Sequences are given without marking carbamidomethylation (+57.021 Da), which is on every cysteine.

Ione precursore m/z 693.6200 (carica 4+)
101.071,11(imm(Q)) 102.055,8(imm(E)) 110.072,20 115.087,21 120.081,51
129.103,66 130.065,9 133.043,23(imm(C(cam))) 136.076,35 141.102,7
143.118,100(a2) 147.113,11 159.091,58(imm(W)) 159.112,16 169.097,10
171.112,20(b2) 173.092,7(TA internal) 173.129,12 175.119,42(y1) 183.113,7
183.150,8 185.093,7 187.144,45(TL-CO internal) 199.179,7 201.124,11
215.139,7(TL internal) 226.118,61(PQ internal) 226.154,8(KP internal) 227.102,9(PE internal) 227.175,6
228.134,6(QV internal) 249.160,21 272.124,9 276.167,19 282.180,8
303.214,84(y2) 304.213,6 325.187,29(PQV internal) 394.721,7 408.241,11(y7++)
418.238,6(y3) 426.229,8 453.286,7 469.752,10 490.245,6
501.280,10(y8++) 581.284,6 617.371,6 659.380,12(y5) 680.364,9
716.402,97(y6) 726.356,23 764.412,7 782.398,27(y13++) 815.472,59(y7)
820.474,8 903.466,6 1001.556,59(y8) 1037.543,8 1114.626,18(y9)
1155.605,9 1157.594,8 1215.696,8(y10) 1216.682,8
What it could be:
- GLPQVKPETASVCSTTLWVGQLDKR isolated at M+1 (very likely)
PTMs: only the fixed ones | Theoretical neutral mass: 2769.4483 Da | Protein match: SR-related and CTD-associated factor 4 (SCAF4, O95104) | Residues: 494-518 | Taxon: Homo sapiens | Residues the ladder does not order: G1-L2, P3-V12, C13-T15, Q21-L22

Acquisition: The sample material stems from Homo sapiens. Recorded for this sample: material: peripheral blood mononuclear cells; treatment: untreated control; extract: nuclear proteins; method: Q Exactive LC-MS/MS. Proteins were cut into peptides with trypsin. Fragmentation | HCD.